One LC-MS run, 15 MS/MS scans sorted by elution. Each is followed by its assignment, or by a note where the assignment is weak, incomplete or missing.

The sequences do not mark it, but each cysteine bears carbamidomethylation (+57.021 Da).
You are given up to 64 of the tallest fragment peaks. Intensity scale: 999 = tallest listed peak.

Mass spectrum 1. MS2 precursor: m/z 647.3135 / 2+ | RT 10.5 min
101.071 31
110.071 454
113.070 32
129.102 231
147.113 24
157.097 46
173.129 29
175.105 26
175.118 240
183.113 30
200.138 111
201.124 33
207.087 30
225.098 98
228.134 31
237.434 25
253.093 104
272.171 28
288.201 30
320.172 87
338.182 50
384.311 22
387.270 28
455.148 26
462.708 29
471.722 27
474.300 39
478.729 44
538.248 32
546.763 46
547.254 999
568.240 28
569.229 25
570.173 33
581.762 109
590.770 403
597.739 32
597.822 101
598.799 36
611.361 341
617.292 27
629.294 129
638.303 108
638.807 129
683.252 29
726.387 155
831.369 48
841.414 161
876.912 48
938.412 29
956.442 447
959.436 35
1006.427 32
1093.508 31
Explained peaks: 110.071: immonium H, 173.129: a2, 175.118: y1, 183.113: b2-H2O, 201.124: b2, 207.087: int(SH-H2O), 225.098: int(SH), 253.093: int(HD), 288.201: y2, 320.172: b3-H2O, 338.182: b3, 387.270: y3, 455.148: int(SHDD), 474.300: y4, 478.729: y8 2+, 538.248: y9-H2O 2+, 547.254: y9 2+, 568.240: b5, 581.762: y10-H2O 2+, 590.770: y10 2+, 611.361: y5, 638.303: parent-H2O 2+, 638.807: parent-NH3 2+, 683.252: b6, 726.387: y6, 841.414: y7, 956.442: y8, 1006.427: b9, 1093.508: y9
Top candidate: LSHDDN(+0.98)HSVLR
Est. probability: 99%
Chemical formula: C53H84N18O20

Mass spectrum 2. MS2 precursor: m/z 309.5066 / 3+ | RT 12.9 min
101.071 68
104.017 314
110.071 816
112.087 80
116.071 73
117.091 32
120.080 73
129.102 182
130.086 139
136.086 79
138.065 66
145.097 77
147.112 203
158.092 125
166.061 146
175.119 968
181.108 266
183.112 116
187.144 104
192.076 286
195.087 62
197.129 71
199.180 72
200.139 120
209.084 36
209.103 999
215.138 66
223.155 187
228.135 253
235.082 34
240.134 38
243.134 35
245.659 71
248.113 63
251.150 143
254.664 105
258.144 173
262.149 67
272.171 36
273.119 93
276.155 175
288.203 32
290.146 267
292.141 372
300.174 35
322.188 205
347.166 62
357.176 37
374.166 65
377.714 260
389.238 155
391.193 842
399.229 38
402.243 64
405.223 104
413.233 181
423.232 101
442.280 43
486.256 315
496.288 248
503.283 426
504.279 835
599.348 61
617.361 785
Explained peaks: 110.071: immonium H, 112.087: immonium R-NH3, 145.097: a2, 158.092: y1-NH3, 175.119: y1, 181.108: int(AH-CO), 187.144: int(LT-CO), 197.129: int(LT-H2O), 209.103: int(AH), 215.138: int(LT), 223.155: int(HI-CO), 251.150: int(HI), 273.119: y2-NH3, 290.146: y2, 292.141: b3-H2O, 322.188: int(AHI), 374.166: y3-NH3, 377.714: y6 2+, 391.193: y3, 405.223: b4-H2O, 413.233: y7 2+, 423.232: b4, 504.279: y4, 599.348: y5-H2O, 617.361: y5
Top candidate: TAHILTDR
Est. probability: 99%
Chemical formula: C39H67N13O13

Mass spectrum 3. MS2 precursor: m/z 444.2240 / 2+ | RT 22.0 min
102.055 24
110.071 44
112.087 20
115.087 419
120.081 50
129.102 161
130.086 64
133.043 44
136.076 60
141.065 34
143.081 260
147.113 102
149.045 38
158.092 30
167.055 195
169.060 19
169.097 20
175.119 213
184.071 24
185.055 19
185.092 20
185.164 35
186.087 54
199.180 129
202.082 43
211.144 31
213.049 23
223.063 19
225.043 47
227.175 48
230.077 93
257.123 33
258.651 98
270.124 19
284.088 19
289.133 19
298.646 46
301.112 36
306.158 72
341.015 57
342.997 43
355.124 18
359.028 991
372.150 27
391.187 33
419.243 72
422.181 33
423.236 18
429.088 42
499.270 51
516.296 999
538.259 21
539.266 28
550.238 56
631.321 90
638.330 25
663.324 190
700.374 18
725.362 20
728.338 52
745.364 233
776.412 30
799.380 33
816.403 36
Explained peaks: 112.087: immonium R-NH3, 115.087: a2, 143.081: b2, 158.092: y1-NH3, 175.119: y1, 186.087: int(AN), 202.082: int(ND-CO), 211.144: int(PL), 230.077: int(ND), 257.123: b3, 258.651: y4 2+, 289.133: y2-NH3, 301.112: int(AND), 306.158: y2, 355.124: b4-NH3, 372.150: b4, 419.243: y3, 499.270: y4-NH3, 516.296: y4, 631.321: y5, 728.338: y6-NH3, 745.364: y6, 799.380: y7-NH3, 816.403: y7
Top candidate: AANDPLMR
Est. probability: 99%
Chemical formula: C36H62N12O12S

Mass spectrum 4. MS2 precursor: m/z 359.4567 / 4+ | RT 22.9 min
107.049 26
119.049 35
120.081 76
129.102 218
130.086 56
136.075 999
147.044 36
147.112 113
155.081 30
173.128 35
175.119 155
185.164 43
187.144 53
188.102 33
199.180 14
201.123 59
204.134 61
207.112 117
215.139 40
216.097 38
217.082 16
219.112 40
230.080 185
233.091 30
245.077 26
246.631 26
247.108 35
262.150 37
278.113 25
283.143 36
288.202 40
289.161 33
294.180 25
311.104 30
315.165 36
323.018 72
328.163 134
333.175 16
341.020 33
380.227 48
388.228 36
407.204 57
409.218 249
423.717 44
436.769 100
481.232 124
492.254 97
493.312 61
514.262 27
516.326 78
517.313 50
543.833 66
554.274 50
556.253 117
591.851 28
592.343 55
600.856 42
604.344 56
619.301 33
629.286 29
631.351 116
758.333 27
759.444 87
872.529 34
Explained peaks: 136.075: immonium Y, 175.119: y1, 187.144: int(TL-CO), 188.102: int(NT-CO), 207.112: a2, 215.139: int(TL), 216.097: int(NT), 278.113: int(YN), 289.161: y2, 380.227: y6 2+, 388.228: y3, 436.769: y7 2+, 493.312: y8 2+, 516.326: y4, 543.833: y9 2+, 591.851: y10-H2O 2+, 592.343: y10-NH3 2+, 600.856: y10 2+, 631.351: y5, 759.444: y6, 872.529: y7
Top candidate: AYNTLIKDKVNR
Est. probability: 99%
Chemical formula: C63H107N19O19

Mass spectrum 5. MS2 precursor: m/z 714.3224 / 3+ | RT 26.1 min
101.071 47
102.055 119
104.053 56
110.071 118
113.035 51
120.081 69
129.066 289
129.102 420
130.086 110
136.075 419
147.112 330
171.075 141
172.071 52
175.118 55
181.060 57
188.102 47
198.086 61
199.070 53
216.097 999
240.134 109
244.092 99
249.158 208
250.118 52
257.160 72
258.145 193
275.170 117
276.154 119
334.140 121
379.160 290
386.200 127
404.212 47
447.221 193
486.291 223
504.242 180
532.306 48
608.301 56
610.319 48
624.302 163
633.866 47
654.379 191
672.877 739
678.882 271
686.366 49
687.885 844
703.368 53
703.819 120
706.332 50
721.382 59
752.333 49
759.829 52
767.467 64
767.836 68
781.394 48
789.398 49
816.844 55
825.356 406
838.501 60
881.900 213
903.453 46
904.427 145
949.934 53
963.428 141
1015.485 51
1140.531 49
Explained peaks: 101.071: immonium Q, 102.055: immonium E, 104.053: immonium M, 129.102: y1-H2O, 130.086: y1-NH3, 136.075: immonium Y, 147.112: y1, 188.102: a2, 198.086: b2-H2O, 199.070: b2-NH3, 216.097: b2, 244.092: int(NE), 257.160: y2-H2O, 258.145: y2-NH3, 275.170: y2, 379.160: b3, 386.200: y3-H2O, 404.212: y3, 532.306: y4, 703.819: y11 2+, 759.829: y12-NH3 2+, 789.398: y6, 816.844: y13-NH3 2+, 825.356: y13 2+, 881.900: y14 2+, 903.453: y7, 963.428: y15 2+
Top candidate: TNYINEN(+0.98)MEQNEQKEQK
Est. probability: 30%
Could also be: TNYINENMEQN(+0.98)EQKEQK (30%); TNYIN(+0.98)ENMEQNEQKEQK (20%); TNYINENMEQ(+0.98)NEQKEQK (15%)

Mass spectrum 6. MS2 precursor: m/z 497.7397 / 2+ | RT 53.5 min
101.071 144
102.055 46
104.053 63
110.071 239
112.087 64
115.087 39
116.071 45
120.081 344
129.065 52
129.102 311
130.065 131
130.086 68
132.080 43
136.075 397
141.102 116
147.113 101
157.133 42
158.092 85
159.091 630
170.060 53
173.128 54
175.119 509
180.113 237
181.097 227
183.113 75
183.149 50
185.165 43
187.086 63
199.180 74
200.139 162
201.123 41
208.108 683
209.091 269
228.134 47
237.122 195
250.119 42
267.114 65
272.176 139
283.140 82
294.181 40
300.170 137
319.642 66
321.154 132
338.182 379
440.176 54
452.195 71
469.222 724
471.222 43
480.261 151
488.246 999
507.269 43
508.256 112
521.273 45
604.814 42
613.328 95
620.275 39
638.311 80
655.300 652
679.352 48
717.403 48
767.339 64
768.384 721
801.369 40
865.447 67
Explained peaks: 101.071: a1, 104.053: immonium M, 112.087: immonium R-NH3, 136.075: immonium Y, 158.092: y1-NH3, 159.091: immonium W, 175.119: y1, 208.108: b2-H2O, 209.091: b2-NH3, 272.176: int(LW-CO), 300.170: int(LW), 319.642: y4-NH3 2+, 321.154: y2-NH3, 338.182: y2, 452.195: y3-NH3, 469.222: y3, 488.246: parent-H2O 2+, 507.269: b4-H2O, 508.256: b4-NH3, 638.311: b5-H2O, 655.300: y4, 768.384: y5, 801.369: b6-H2O
Top candidate: QPLWMYR selected as M+1
Est. probability: 85%
Could also be: Q(+0.98)PLWMYR (5%)
Chemical formula: C47H68N12O10S

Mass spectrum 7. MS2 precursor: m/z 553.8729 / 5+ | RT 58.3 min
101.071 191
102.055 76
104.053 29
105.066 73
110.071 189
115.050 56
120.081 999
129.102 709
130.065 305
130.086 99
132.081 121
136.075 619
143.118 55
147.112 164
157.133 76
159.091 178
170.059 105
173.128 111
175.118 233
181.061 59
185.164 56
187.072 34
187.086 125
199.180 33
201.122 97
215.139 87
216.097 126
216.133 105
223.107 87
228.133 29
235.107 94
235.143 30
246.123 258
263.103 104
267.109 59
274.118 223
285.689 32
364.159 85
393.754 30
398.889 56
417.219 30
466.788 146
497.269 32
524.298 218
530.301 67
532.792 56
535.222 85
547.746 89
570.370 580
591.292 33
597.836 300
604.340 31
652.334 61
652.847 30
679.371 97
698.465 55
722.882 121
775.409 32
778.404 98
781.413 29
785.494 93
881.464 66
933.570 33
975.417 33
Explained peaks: 101.071: immonium Q, 102.055: immonium E, 120.081: immonium F, 136.075: immonium Y, 159.091: immonium W, 175.118: y1, 216.097: int(SQ), 216.133: int(SK), 235.107: int(FS), 246.123: a2, 263.103: int(FD), 274.118: b2, 285.689: y5 2+, 398.889: y10 3+, 466.788: y8 2+, 524.298: y9 2+, 570.370: y5, 597.836: y10 2+, 679.371: y11 2+, 698.465: y6, 722.882: y12 2+, 778.404: y13-NH3 2+, 785.494: y7, 975.417: b8
Top candidate: SWSQEDKNFAQSYFDFSKPGIKR
Est. probability: 99%
Chemical formula: C126H181N33O38

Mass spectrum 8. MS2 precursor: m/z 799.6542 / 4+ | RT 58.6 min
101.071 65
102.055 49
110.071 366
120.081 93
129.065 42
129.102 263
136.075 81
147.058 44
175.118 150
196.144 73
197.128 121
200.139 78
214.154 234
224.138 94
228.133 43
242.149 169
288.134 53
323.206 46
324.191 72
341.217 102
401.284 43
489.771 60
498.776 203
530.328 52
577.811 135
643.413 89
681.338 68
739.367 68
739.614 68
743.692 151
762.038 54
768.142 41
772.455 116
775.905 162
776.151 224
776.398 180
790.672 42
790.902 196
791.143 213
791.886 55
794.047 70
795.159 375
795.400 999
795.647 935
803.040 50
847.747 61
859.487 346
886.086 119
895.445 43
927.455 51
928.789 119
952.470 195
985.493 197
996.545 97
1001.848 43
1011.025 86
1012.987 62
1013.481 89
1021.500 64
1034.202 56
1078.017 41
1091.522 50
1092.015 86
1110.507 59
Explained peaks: 101.071: a1, 102.055: immonium E, 110.071: immonium H, 175.118: y1, 200.139: int(AK), 214.154: a2, 224.138: b2-H2O, 242.149: b2, 323.206: b3-H2O, 324.191: b3-NH3, 341.217: b3, 401.284: y3, 489.771: y8-H2O 2+, 498.776: y8 2+, 530.328: y4, 577.811: b10 2+, 643.413: y5, 681.338: b17 3+, 739.367: y25 4+, 739.614: y25 4+ M+1, 762.038: y19 3+, 772.455: y6, 795.159: parent-H2O 4+, 795.400: parent-NH3 4+, 795.647: parent-NH3 4+ M+1, 847.747: y21 3+, 859.487: y7, 886.086: y22 3+, 895.445: b8-NH3, 928.789: y23 3+, 952.470: y24 3+, 985.493: y25 3+, 996.545: y8, 1012.987: b17-NH3 2+, 1013.481: b17-NH3 2+ M+1, 1021.500: b17 2+, 1091.522: b19-H2O 2+, 1092.015: b19-NH3 2+
Top candidate: QLVAKDQEIEMRENELDSAHSEIELLR
Est. probability: 99%
Chemical formula: C134H223N39O49S

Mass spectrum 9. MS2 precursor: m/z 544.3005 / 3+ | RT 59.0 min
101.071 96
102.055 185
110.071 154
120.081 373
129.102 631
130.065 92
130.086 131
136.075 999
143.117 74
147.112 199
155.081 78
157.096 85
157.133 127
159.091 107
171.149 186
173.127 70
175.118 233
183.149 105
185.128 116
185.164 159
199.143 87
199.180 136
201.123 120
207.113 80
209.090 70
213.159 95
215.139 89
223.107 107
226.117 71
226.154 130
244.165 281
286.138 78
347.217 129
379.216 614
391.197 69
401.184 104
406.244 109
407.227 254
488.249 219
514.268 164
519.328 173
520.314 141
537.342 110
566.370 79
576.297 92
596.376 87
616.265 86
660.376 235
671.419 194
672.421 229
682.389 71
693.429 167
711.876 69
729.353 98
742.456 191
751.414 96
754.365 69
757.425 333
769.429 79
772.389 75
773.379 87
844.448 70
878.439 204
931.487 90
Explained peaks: 101.071: a1, 129.102: y1-H2O, 130.086: y1-NH3, 136.075: immonium Y, 147.112: y1, 209.090: b2-NH3, 226.117: b2, 226.154: y2-H2O, 244.165: y2, 347.217: y7-CH4SO 2+, 379.216: y7 2+, 401.184: int(PGVM(+15.99)), 406.244: b4-H2O, 407.227: b4-NH3, 514.268: int(PGVM(+15.99)L), 519.328: b5-H2O, 520.314: b5-NH3, 537.342: b5, 596.376: y6-CH4SO, 660.376: y6, 682.389: b6-H2O, 693.429: y7-CH4SO, 757.425: y7, 844.448: y8, 931.487: y9
Top candidate: QPVVIYSSPGVM(+15.99)LPK
Est. probability: 99%
Chemical formula: C75H123N17O21S

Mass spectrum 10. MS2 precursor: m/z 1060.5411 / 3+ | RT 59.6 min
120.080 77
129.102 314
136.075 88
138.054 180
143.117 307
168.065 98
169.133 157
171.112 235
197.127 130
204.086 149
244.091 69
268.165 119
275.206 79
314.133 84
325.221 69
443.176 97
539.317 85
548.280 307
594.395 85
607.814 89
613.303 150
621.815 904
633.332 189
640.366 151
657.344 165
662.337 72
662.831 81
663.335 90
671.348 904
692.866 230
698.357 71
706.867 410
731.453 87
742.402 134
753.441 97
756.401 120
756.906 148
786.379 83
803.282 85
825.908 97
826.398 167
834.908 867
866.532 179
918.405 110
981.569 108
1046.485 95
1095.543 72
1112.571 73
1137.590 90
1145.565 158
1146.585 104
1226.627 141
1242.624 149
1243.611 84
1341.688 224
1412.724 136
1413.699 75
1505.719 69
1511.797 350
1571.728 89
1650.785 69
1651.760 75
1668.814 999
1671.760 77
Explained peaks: 120.080: immonium F, 129.102: y1-H2O, 136.075: immonium Y, 143.117: a2, 169.133: int(PV-CO), 171.112: b2, 197.127: int(PV), 244.091: int(DQ), 268.165: b3, 275.206: y2, 314.133: int(PSE), 325.221: int(PVK), 443.176: int(PSEE), 539.317: y4, 594.395: b6, 633.332: b11 2+, 640.366: y5, 698.357: b12-NH3 2+, 706.867: b12 2+, 731.453: b7, 753.441: y6, 756.401: b13 2+, 756.906: b13 2+ M+1, 786.379: y13 2+, 825.908: y14-H2O 2+, 826.398: y14-NH3 2+, 834.908: y14 2+, 866.532: y7, 1137.590: b10, 1226.627: y10, 1412.724: b12, 1511.797: b13, 1650.785: y14-H2O, 1668.814: y14
Top candidate: VAPVKVHQYDQFVPSEENMDLLTTYKK
Est. probability: 99%
Chemical formula: C144H223N35O44S

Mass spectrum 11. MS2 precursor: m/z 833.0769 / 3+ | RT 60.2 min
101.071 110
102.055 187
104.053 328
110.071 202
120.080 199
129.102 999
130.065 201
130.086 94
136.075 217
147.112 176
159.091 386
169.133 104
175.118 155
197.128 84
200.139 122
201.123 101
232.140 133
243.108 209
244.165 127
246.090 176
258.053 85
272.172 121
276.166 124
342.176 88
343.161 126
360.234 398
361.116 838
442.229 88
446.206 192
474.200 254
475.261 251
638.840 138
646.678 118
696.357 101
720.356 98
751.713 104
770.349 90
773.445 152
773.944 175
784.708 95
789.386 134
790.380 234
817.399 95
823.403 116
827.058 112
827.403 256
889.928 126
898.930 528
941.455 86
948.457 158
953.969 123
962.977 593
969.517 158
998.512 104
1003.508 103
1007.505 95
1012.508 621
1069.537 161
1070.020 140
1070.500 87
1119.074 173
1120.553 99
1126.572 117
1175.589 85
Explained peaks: 101.071: immonium Q, 102.055: immonium E, 104.053: immonium M, 120.080: immonium F, 129.102: y1-H2O, 130.086: y1-NH3, 147.112: y1, 246.090: b2, 342.176: b6-H2O 2+, 343.161: int(NDI), 360.234: y3, 361.116: b3, 442.229: int(NDIV), 446.206: a4, 474.200: b4, 475.261: y4, 638.840: y11 2+, 696.357: y12 2+, 827.403: parent-NH3 3+, 889.928: y15-H2O 2+, 898.930: y15 2+, 953.969: y16-H2O 2+, 962.977: y16 2+, 1003.508: y17-H2O 2+, 1012.508: y17 2+, 1126.572: y19 2+
Top candidate: MNDIVKEFEDRGFVQVDDGRK
Est. probability: 99%
Chemical formula: C107H169N31O36S

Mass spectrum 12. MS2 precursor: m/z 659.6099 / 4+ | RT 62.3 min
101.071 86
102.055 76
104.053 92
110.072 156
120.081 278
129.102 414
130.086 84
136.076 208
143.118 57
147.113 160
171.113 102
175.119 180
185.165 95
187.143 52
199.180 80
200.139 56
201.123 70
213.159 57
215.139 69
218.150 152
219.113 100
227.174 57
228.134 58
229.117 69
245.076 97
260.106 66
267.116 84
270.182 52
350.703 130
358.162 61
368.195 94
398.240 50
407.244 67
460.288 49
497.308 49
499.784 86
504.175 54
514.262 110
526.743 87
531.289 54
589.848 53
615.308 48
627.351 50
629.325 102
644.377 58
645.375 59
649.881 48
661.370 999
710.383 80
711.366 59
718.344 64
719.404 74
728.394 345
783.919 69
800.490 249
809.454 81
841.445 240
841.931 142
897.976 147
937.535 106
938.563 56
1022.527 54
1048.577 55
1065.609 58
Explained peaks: 101.071: immonium Q, 102.055: immonium E, 104.053: immonium M, 110.072: immonium H, 129.102: y1-H2O, 130.086: y1-NH3, 147.113: y1, 187.143: a2, 200.139: y2-H2O, 201.123: y2-NH3, 215.139: b2, 218.150: y2, 358.162: int(LDE), 504.175: int(DEMQ), 589.848: y11 2+, 629.325: b6, 710.383: b7-H2O, 711.366: b7-NH3, 719.404: y13 2+, 728.394: b7, 783.919: y14 2+, 800.490: y8, 897.976: y16 2+, 1048.577: y10-NH3, 1065.609: y10
Top candidate: LTKDGNVLLDEMQIQHPTASLIAK
Est. probability: 99%
Chemical formula: C115H195N31O37S

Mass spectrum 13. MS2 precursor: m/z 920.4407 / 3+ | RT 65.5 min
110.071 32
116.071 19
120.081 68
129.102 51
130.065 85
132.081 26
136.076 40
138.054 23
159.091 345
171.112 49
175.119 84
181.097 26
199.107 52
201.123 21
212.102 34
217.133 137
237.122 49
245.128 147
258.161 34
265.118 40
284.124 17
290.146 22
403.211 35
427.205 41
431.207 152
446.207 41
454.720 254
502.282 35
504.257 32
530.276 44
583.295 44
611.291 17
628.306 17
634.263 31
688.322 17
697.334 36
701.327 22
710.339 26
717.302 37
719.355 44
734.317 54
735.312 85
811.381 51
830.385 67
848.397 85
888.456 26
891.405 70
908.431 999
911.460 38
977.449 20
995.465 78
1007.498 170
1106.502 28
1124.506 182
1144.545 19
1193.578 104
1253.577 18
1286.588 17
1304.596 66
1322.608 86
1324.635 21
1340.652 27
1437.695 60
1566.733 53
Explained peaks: 110.071: immonium H, 120.081: immonium F, 136.076: immonium Y, 159.091: immonium W, 171.112: int(PT-CO), 175.119: y1, 181.097: int(PT-H2O), 199.107: int(PT), 212.102: int(PN), 217.133: int(PF-CO), 237.122: a2, 245.128: int(PF), 265.118: b2, 290.146: y2, 427.205: y3, 431.207: int(PFW), 446.207: y8-NH3 2+, 454.720: y8 2+, 504.257: y9 2+, 530.276: int(PFWV), 583.295: y5, 611.291: b10 2+, 634.263: b5, 697.334: y6, 701.327: b12-H2O 2+, 710.339: b12 2+, 717.302: b6-H2O, 719.355: y12 2+, 735.312: b6, 811.381: y7, 830.385: b7-H2O, 848.397: b7, 891.405: y8-NH3, 908.431: y8, 977.449: b8-H2O, 995.465: b8, 1007.498: y9, 1106.502: b9-H2O, 1124.506: b9, 1193.578: y10, 1304.596: b11-H2O, 1322.608: b11, 1340.652: y11, 1437.695: y12, 1566.733: b13
Top candidate: TYMTHTIFEPTPFWVPNNGVHDR
Est. probability: 99%
Chemical formula: C127H179N33O35S

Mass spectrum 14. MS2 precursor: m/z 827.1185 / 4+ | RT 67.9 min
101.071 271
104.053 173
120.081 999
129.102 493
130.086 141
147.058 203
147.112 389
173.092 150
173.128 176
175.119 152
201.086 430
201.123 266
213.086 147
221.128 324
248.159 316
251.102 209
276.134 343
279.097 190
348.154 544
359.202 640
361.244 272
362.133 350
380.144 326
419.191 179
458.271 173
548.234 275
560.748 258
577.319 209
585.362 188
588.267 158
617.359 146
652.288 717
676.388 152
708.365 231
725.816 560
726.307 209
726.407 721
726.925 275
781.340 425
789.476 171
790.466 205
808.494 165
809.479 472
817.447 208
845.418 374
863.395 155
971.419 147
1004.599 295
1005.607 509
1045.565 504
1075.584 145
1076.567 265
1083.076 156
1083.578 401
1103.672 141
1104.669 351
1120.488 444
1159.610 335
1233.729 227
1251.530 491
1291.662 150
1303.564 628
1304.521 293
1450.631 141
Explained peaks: 101.071: immonium Q, 104.053: immonium M, 120.081: immonium F, 173.128: a2, 175.119: y1, 201.123: b2, 221.128: y4-NH3 2+, 359.202: y3, 458.271: y4, 560.748: b9 2+, 652.288: y11 2+, 708.365: y6, 725.816: y12 2+, 781.340: y13-NH3 2+, 845.418: y7, 863.395: y14 2+, 971.419: y16 2+, 1120.488: b9, 1251.530: b10, 1303.564: y11, 1450.631: y12
Top candidate: ISFENREEDMIDTFQFPDMDHSYVPSR
Est. probability: 90%
Chemical formula: C144H209N37O49S2

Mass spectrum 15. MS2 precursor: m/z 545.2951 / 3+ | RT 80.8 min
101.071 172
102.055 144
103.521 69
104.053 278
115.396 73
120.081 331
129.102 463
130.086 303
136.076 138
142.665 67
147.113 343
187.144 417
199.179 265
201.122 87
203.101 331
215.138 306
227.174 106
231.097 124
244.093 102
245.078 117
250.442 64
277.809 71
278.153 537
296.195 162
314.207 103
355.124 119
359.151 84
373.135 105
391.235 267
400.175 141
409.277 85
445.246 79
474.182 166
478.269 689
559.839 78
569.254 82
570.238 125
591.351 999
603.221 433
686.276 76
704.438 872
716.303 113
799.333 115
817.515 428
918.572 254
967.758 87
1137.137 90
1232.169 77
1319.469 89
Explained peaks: 101.071: immonium Q, 102.055: immonium E, 104.053: immonium M, 129.102: y1-H2O, 130.086: y1-NH3, 147.113: y1, 187.144: int(IT-CO), 199.179: int(LL-CO), 201.122: int(LS), 203.101: a2, 215.138: int(IT), 227.174: int(LL), 231.097: b2, 244.093: int(QD), 245.078: int(DE), 278.153: y2, 296.195: int(LLS-H2O), 314.207: int(LLS), 355.124: int(EQD-H2O), 359.151: b3, 373.135: int(EQD), 391.235: y3, 445.246: int(LSLM), 474.182: b4, 478.269: y4, 591.351: y5, 603.221: b5, 704.438: y6, 716.303: b6, 799.333: b7-H2O, 817.515: y7, 918.572: y8
Top candidate: TEQDEITLLLSLMK
Est. probability: 99%
Chemical formula: C71H124N16O25S

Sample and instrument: Sample origin: Homo sapiens. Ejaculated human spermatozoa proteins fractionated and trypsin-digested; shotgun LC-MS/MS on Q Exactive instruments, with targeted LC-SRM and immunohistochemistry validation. Experimental condition: material: ejaculated spermatozoa. Digestion of the proteins employed trypsin. MS/MS fragmentation: HCD.